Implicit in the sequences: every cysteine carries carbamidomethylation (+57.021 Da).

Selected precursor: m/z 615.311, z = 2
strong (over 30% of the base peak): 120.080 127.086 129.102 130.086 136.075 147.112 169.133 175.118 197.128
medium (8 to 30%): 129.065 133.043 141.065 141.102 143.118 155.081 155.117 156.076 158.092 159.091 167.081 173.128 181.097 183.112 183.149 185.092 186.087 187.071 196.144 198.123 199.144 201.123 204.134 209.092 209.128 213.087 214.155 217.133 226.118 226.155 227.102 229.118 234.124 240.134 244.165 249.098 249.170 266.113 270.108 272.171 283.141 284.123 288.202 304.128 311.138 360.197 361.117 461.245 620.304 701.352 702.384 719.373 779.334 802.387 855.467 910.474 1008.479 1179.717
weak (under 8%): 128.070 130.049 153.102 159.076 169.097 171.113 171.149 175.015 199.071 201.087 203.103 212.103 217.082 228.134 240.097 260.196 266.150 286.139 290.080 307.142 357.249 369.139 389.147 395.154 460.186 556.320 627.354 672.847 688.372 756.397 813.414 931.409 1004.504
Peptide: [+26.0157]-QAGEVVCEAIK
Match probability: 0.85
PTMs: an acetaldehyde adduct on the N-terminus
Bonds covered: 7 of 10
Protein: Inositol monophosphatase 1 (IMPA1, P29218)
Protein positions: 18-28
Protein's organism: Homo sapiens
Stretches of unproven order: E4-V5, C7-A9
Identified fragments:
127.086 → a1
129.102 → y1-H2O
130.086 → y1-NH3
133.043 → imm(C(cam))
147.112 → y1
155.081 → b1
198.123 → a2
209.092 → b2-NH3
226.118 → b2
260.196 → y2
266.113 → b3-NH3
283.141 → b3
286.139 → GEV internal
361.117 → CEA internal
389.147 → VCE internal
395.154 → b4-NH3
460.186 → VCEA internal
620.304 → y5
719.373 → y6
1004.504 → y9

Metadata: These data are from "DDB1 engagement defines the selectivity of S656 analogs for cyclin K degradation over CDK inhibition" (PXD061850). organism=Homo sapiens. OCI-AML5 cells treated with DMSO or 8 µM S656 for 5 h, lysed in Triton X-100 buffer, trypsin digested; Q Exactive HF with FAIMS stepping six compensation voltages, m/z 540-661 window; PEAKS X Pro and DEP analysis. Recorded for this sample: strain: OCI-AML5; material: cells. Digestion of the proteins employed trypsin. Mass spectrometer: Q Exactive HF. Fragmentation method: HCD.